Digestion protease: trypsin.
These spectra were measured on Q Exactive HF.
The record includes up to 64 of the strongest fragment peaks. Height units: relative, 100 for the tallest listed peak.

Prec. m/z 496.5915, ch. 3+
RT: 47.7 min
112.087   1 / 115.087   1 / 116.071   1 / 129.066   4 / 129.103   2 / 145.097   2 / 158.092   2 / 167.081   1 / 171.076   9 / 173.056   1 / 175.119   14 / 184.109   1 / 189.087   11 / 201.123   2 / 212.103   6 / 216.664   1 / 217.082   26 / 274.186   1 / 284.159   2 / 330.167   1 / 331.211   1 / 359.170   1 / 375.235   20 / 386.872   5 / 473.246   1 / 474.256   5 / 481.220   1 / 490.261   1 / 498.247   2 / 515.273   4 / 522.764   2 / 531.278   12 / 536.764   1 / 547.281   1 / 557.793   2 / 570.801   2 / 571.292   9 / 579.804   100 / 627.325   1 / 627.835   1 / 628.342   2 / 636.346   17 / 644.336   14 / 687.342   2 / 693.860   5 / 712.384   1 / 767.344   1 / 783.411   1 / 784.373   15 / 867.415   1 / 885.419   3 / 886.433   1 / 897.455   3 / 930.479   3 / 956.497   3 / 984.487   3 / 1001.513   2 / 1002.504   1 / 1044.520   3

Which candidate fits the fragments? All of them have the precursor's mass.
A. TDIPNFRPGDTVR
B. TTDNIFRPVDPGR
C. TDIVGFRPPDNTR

Candidate A. Count of matched b and y ions: 13 for A, 3 for B and 7 for C.

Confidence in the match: secure, 99%
Fragment matches:
- y10++, 579.804
- b2, 217.082
- y3, 375.235
- y11++, 636.346
- y6, 644.336
- y1, 175.119
- y9++, 531.278
- a2, 189.087
- y10-NH3++, 571.292
- int. PN, 212.103
- y12++, 693.860
- y10+++, 386.872
- y8++, 474.256
- int. PNFR, 515.273
- y9-NH3, 1044.520
- y8-NH3, 930.479
- y9-NH3++, 522.764
- int. TV, 201.123
- y10-H2O++, 570.801
- y1-NH3, 158.092
- y11-NH3++ isotope, 628.342
- int. GD, 173.056
- y7-NH3, 783.411
- y2, 274.186
- y11-NH3++, 627.835
- int. PNF, 359.170
- imm R-NH3, 112.087
- int. PN-CO, 184.109
- y4, 490.261
- y5, 547.281
- b3, 330.167